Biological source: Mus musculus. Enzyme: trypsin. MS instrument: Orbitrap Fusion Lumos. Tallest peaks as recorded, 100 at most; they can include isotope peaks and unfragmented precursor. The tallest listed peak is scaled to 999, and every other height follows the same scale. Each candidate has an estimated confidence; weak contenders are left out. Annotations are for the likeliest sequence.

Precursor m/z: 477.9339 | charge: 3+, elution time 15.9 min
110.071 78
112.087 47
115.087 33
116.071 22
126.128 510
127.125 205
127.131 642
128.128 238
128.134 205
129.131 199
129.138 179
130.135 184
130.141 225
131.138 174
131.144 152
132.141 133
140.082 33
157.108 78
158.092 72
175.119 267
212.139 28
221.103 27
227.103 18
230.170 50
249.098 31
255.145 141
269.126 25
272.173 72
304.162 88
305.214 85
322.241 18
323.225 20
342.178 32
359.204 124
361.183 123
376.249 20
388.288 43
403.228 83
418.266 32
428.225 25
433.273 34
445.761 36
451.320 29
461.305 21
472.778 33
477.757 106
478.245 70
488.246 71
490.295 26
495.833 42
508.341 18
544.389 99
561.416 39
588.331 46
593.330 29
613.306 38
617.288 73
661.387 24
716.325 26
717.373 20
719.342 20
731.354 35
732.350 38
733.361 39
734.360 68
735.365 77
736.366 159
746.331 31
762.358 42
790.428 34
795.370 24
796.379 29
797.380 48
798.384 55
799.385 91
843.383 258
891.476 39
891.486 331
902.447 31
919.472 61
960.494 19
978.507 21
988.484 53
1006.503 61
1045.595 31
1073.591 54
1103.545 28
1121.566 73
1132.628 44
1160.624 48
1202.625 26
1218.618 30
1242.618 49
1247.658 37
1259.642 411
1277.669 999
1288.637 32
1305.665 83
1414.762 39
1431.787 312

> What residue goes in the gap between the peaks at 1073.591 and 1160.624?
For a gap of 87.033, the match is serine (S), with residue mass 87.032.

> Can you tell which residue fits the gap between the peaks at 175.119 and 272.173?
Observed 97.054, residue mass 97.053, matched to proline (P).

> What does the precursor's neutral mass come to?
The expression (m/z − 1.00728) × 3 evaluates to 1430.780 Da.

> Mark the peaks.
112.087  immonium R-NH3
126.128  reporter ion
127.125  reporter ion
127.131  reporter ion
128.128  reporter ion
128.134  reporter ion
129.131  reporter ion
129.138  reporter ion
130.135  reporter ion
130.141  reporter ion
131.138  reporter ion
131.144  reporter ion
132.141  reporter ion
157.108  y1-H2O
158.092  y1-NH3
175.119  y1
255.145  y2-NH3
272.173  y2
305.214  whole tag
342.178  y3-NH3
359.204  y3
472.778  b5 2+
488.246  y4
561.416  a2
617.288  y5
746.331  y6
843.383  y7
1045.595  a6
1073.591  b6
1132.628  a7
1160.624  b7
1431.787  prec

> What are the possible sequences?
RK[TMTpro]PEEESPR
Certainty: near certain

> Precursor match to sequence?
Using the theoretical m/z of 477.9340, one obtains an error of -0.3 ppm.

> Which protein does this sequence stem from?
Nuclear autoantigenic sperm protein (Nasp, Q99MD9), residues 706 to 714.